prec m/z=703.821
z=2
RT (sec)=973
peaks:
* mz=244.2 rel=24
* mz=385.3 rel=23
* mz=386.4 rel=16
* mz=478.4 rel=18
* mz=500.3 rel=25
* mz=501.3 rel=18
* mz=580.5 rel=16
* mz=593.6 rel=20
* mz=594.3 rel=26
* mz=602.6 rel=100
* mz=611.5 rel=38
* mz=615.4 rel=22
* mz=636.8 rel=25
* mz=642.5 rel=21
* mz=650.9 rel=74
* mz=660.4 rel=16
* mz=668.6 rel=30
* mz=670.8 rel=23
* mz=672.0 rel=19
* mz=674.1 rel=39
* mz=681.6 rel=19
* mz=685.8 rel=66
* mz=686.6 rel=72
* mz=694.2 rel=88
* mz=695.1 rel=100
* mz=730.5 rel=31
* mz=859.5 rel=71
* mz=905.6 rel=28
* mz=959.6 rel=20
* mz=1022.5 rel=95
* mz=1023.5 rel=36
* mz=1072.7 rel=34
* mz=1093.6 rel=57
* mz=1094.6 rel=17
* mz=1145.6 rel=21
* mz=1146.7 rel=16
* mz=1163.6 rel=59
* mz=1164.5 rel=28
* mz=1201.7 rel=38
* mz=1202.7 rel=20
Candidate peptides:
#1 ANQAYEDHSFPK, confident
Monoisotopic mass: 1405.6262 Da
Share of listed intensity explained: 47%
Protein: UPF0346 protein YozE (yozE, O31864)
Position in protein: 24-35
Specificity: one end was not made by the enzyme
Residues whose order the peaks leave open: S9-F10, P11-K12
Fragment matches: [(244.2, "y2"), (385.3, "b4"), (478.4, "y4"), (611.5, "y10++"), (615.4, "y5"), (660.4, "b6-NH3"), (668.6, "y11++"), (695.1, "p-H2O++"), (730.5, "y6"), (859.5, "y7"), (1022.5, "y8"), (1023.5, "y8 iso1"), (1093.6, "y9"), (1094.6, "y9 iso1"), (1145.6, "b10-H2O"), (1146.7, "b10-H2O iso1"), (1163.6, "b10"), (1164.5, "b10 iso1")]

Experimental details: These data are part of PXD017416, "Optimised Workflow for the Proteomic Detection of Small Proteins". The origin of the sample is Bacillus subtilis subsp. subtilis str. 168. Sample details: strain: 168 trp+; material: cells (intracellular proteins); extract: Lys-C digest; method: LTQ Orbitrap Elite, CID. The fragmentation method was CID. Fragments were measured at unit resolution, so match them within 0.5 m/z.